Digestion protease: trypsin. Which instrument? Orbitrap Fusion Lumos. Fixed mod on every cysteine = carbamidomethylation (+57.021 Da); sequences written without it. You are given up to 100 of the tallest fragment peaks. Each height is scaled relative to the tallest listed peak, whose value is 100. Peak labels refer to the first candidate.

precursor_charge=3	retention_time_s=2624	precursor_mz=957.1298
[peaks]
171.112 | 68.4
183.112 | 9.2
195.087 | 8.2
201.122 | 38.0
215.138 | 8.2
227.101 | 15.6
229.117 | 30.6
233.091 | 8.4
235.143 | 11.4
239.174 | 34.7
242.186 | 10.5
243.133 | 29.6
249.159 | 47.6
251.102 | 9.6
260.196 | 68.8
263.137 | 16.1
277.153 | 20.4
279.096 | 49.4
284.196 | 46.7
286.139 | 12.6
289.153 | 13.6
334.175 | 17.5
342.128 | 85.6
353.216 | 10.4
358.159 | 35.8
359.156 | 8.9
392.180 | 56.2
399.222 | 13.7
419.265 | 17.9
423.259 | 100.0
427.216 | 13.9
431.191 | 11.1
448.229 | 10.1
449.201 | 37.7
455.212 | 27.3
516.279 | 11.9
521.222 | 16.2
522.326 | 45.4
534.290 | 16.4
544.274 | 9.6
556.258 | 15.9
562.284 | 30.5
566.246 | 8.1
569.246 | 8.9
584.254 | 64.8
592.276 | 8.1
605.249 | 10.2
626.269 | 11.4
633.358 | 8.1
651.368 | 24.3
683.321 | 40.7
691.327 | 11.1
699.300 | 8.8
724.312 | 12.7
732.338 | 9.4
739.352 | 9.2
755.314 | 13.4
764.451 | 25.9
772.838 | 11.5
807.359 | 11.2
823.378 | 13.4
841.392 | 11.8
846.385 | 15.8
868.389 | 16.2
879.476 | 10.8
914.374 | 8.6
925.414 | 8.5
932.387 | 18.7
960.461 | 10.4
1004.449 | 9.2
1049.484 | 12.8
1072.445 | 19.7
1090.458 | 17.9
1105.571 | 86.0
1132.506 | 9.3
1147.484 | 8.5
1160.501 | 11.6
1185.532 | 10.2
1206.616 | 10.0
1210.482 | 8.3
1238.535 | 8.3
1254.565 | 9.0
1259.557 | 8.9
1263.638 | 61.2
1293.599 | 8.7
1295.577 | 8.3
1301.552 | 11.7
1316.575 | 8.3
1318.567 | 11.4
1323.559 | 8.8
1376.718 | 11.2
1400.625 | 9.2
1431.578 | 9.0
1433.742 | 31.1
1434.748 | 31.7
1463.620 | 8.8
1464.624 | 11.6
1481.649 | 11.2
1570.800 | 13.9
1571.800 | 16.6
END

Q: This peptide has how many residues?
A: Peptide length = 25 residues.

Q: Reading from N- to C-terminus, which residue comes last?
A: Lysine, written K.

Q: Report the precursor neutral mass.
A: It is 2868.368 Da, since (m/z − 1.00728) × 3 gives that value.

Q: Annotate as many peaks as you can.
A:
b(2) 171.11
y(2)-H2O 242.19
y(2) 260.20
b(3) 284.20
internal-GIY 334.18
internal-PED 342.13
internal-DIE 358.16
internal-IYD 392.18
y(3) 423.26
internal-GIYD 449.20
internal-PEDL 455.21
internal-YDIE 521.22
y(4) 522.33
a(5) 534.29
b(5)-H2O 544.27
b(5) 562.28
internal-PEDLE 584.25
y(5)-H2O 633.36
y(5) 651.37
internal-PEDLEV 683.32
y(6) 764.45
b(15)-H2O++ 823.38
y(7) 879.48
y(9) 1105.57
y(10) 1206.62
y(11) 1263.64
y(22)++ 1293.60
y(12) 1376.72
y(13) 1433.74
y(13) isotope 1434.75
y(14) 1570.80
y(14) isotope 1571.80

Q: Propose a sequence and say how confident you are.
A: {"IGIYDIEFSNM(+15.99)HGIGTPEDLEVYLK": "99%"}

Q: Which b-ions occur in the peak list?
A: b2, b3 and b5.

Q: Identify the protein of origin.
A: Nucleotidyl transferase (Fjoh_0347, A5FN42), residues 219 to 243.

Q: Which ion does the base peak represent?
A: m/z 423.259: y(3), the last 3 residues (YLK), charge 1+.